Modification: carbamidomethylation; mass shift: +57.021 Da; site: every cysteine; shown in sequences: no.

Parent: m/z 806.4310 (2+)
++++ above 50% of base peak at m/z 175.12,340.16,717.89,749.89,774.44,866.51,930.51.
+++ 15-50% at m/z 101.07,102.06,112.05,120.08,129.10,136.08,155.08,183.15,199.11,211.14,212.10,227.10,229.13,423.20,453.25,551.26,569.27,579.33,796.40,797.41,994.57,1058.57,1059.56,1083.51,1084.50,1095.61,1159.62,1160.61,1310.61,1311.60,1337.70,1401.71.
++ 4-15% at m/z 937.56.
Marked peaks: y1 at 175.12 | y8 at 930.51 | y10 at 1058.57 | y11 at 1159.62 | y14 at 1401.71 | y15++ at 749.89 | b2 at 211.14 | b5 at 453.25 | y8-CH4SO at 866.51 | y10-CH4SO at 994.57 | y11-CH4SO at 1095.61 | y15-CH4SO++ at 717.89 | a2 at 183.15 | precursor-CH4SO++ at 774.44 | internal-PGG at 212.10 | internal-PGGQ at 340.16 | immonium Q at 101.07 | immonium E at 102.06
Peptide: IPGGQTGAPVVM[Oxidation]IAER
Est. probability: 0.90
Chemical formula: C69H118N20O22S; Calculated monoisotopic mass: 1610.8450 Da; Error: +1.5 ppm; Cleavages seen: 6 of 15; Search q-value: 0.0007; Order taken from the database: G3-Q5, G7-A8, P9-E15

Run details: Species of origin: Chlorella vulgaris. Conditions of this sample: material: whole cells; treatment: spark discharge; extract: pellet; time: directly processed. Proteins were digested with trypsin. Acquisition details: instrument Q Exactive, fragmentation HCD.